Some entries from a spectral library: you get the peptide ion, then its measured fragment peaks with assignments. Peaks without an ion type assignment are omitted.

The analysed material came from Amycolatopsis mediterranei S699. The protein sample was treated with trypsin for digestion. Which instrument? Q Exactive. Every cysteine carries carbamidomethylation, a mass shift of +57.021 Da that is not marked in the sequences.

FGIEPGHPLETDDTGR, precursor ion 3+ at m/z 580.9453
120.081[88.9] imm(F), 143.118[11.4] int. GI-CO, 167.093[3.2] int. GH-CO, 171.113[8.7] int. GI, 175.119[11.0] y1, 177.102[8.4] a2, 195.087[2.6] int. GH, 205.097[16.8] b2,
215.139[8.1] int. IE-CO, 243.134[7.1] int. IE, 292.140[21.8] int. PGH, 318.182[3.0] b3, 333.187[20.5] y3, 421.181[3.5] int. EPGH, 448.214[9.8] y4, 502.233[6.5] y9^2+,
561.761[2.5] y10-H2O^2+, 570.765[10.6] y10^2+, 589.792[16.2] b11^2+, 599.288[2.7] y11^2+, 647.805[43.7] y12^2+, 664.284[10.7] y6, 703.319[17.2] y13-H2O^2+, 712.333[3.1] y13^2+,
793.334[12.6] y7, 797.374[11.8] y15^2+, 906.411[6.3] y8, 1003.469[100.0] y9, 1294.582[3.5] y12
Estimated probability: 0.99

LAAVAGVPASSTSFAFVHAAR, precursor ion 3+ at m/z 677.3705
141.102[15.5] int. PA-CO, 143.118[17.9] int. AV-CO, 157.133[21.8] a2, 169.097[24.6] int. PA, 171.112[10.9] int. AV, 175.119[13.7] y1, 185.128[59.7] b2, 228.134[16.3] int. VAG,
238.118[3.9] int. PAS-H2O, 242.149[13.6] int. AAV, 246.155[6.7] y2, 256.129[17.4] int. PAS, 256.165[66.5] b3, 299.171[15.8] int. AVAG, 313.186[11.6] int. AAVA, 317.193[11.3] y3,
327.201[12.5] int. VAGV, 327.239[18.9] a4, 355.232[8.5] b4, 454.253[28.3] y4, 483.294[15.6] b6, 553.322[16.7] y5, 631.827[6.3] y12-H2O^2+, 640.819[10.3] y12^2+,
700.388[20.2] y6, 715.855[8.3] y14-H2O^2+, 716.360[10.4] y14-NH3^2+, 724.868[100.0] y14^2+, 771.427[25.7] y7, 918.496[25.3] y8, 919.486[11.0] b20-H2O^2+, 923.491[16.4] y19^2+,
1005.527[31.1] y9, 1106.582[18.1] y10, 1193.605[22.0] y11, 1280.636[30.4] y12, 1351.658[10.5] y13, 1448.734[28.6] y14
Estimated probability: 0.90

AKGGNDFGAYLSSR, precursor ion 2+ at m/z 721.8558
120.081[6.9] imm(F), 136.076[6.0] imm(Y), 175.119[10.1] y1, 183.113[3.6] b2-NH3, 200.139[27.5] b2, 239.148[3.4] b3-H2O, 257.161[2.7] b3, 262.152[2.8] y2,
349.183[12.8] y3, 462.265[10.1] y4, 543.252[8.8] b6, 625.329[9.8] y5, 673.289[2.3] b7-NH3, 677.829[4.0] y13-NH3^2+, 686.333[36.0] y13^2+, 696.363[8.6] y6,
712.846[2.6] precursor-H2O^2+, 713.343[9.9] precursor-NH3^2+, 753.388[36.7] y7, 900.454[40.0] y8, 1015.473[18.2] y9, 1129.522[9.2] y10, 1186.542[15.3] y11, 1226.549[3.8] y12-NH3,
1243.570[100.0] y12
Estimated probability: 0.99